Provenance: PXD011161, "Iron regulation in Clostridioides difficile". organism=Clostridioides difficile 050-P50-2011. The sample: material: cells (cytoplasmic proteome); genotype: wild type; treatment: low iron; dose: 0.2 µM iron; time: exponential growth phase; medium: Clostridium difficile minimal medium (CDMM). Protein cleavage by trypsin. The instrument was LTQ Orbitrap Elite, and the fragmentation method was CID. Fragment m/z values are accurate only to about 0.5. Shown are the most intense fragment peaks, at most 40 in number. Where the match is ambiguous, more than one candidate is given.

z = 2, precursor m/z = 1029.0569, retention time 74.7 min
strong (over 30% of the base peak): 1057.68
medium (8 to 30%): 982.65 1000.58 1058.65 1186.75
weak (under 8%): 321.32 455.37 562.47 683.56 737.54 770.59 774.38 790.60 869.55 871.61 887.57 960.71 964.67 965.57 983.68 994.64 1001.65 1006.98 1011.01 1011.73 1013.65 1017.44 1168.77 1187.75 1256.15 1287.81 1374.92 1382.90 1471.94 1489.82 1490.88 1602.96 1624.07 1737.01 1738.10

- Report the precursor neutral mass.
  2056.099 Da, i.e. (m/z − 1.00728) × 2.

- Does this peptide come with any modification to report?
  No.

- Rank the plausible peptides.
  IIDIIDSTEPGLDIQISSK
Match probability: 99%

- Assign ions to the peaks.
  321.32 [y3] | 455.37 [b4] | 562.47 [y5] | 683.56 [b6] | 770.59 [b7] | 790.60 [y7] | 871.61 [b8] | 960.71 [y9] | 982.65 [b9-H2O] | 983.68 [b9-H2O iso1] | 1000.58 [b9] | 1001.65 [b9 iso1] | 1057.68 [y10] | 1058.65 [y10 iso1] | 1168.77 [y11-H2O] | 1186.75 [y11] | 1187.75 [y11 iso1] | 1287.81 [y12] | 1374.92 [y13] | 1382.90 [b13] | 1471.94 [y14-H2O] | 1489.82 [y14] | 1490.88 [y14 iso1] | 1602.96 [y15] | 1624.07 [b15] | 1737.01 [b16] | 1738.10 [b16 iso1]

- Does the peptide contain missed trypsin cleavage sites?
  Missed sites: 0.

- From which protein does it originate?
  K/Mg/Cd/Cu/Zn/Na/Ca/Na/H-transporting P-type ATPase (cadA, A0AB74R2C8), residues 64 to 82; it is shared, with other genes numbering 1.